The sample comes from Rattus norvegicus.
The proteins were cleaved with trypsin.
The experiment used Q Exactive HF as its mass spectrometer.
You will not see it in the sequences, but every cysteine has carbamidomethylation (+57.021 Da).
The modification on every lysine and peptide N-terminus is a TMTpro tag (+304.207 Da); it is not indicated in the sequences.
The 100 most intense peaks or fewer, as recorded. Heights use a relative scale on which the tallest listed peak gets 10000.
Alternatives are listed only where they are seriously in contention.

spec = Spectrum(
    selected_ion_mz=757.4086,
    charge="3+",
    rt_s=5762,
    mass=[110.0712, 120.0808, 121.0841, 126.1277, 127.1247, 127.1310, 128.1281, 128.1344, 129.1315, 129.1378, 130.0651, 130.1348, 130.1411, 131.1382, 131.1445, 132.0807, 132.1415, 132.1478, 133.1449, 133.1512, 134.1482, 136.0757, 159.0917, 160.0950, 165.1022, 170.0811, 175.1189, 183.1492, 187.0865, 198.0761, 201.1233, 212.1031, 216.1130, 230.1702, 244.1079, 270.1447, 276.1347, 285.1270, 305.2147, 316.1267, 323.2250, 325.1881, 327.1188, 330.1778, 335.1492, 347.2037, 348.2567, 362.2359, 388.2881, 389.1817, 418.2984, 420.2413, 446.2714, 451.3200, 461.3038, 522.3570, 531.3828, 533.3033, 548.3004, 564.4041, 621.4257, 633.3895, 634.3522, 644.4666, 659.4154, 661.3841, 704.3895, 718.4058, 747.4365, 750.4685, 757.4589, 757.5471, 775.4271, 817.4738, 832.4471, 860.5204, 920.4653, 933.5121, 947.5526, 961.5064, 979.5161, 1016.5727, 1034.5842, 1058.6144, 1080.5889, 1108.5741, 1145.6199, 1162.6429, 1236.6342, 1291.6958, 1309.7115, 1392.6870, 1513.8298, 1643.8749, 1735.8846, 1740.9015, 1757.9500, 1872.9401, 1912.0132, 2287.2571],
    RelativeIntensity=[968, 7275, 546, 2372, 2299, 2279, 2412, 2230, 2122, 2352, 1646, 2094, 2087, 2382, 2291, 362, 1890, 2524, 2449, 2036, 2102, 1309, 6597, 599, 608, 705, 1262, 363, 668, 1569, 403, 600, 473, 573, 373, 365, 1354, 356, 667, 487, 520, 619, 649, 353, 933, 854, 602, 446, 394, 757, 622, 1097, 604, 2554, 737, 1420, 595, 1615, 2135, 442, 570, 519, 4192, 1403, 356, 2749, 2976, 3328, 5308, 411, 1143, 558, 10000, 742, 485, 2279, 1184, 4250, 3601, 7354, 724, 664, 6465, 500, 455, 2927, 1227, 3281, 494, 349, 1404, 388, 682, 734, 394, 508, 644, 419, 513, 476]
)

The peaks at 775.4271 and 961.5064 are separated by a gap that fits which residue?
The residue matching the gap of 186.0793 is tryptophan (W), residue mass 186.0793.

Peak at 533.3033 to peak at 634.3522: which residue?
Subtraction gives 101.0489, which matches the residue mass of threonine (T) (101.0477).

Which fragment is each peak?
175.1189 is y1 +R; 347.2037 is y3 +AT; 446.2714 is y4 +V; 533.3033 is y5 +S; 634.3522 is y6 +T; 747.4365 is y7 +L; 860.5204 is y8 +L; 947.5526 is y9 +S; 1034.5842 is y10 +S; 1162.6429 is y11 +Q; 1309.7115 is y12 +F; 420.2413 is b1 +D; 548.3004 is b2 +Q; 661.3841 is b3 +L; 718.4058 is b4 +G; 775.4271 is b5 +G; 961.5064 is b6 +W; 1108.5741 is b7 +F; 1236.6342 is b8 +Q; 330.1778 is y3-NH3; 165.1022 is y3-H2O 2+; 1016.5727 is y10-H2O; 1145.6199 is y11-NH3; 1291.6958 is y12-H2O; 1392.6870 is b10-H2O; 633.3895 is a3; 933.5121 is a6; 201.1233 is internal SL; 216.1130 is internal GW-CO; 244.1079 is internal GW; 276.1347 is internal FQ; 120.0808 is Imm-F; 159.0917 is Imm-W; 305.2147 is whole tag; 126.1277 is reporter ion; 127.1247 is reporter ion; 127.1310 is reporter ion; 128.1281 is reporter ion; 128.1344 is reporter ion; 129.1315 is reporter ion; 129.1378 is reporter ion; 130.1348 is reporter ion; 130.1411 is reporter ion; 131.1382 is reporter ion; 131.1445 is reporter ion; 132.1415 is reporter ion; 132.1478 is reporter ion; 133.1449 is reporter ion; 133.1512 is reporter ion; 134.1482 is reporter ion; 121.0841 is Imm-F M+1; 160.0950 is Imm-W M+1

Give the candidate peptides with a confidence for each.
DQLGGWFQSSLLTSVATR (near certain, 99%)

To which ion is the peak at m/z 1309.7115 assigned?
m/z 1309.7115 is labelled y12, which refers to the last 12 residues (FQSSLLTSVATR), charge 1+.

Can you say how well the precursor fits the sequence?
Calculated m/z: 757.4082; error: +0.5 ppm.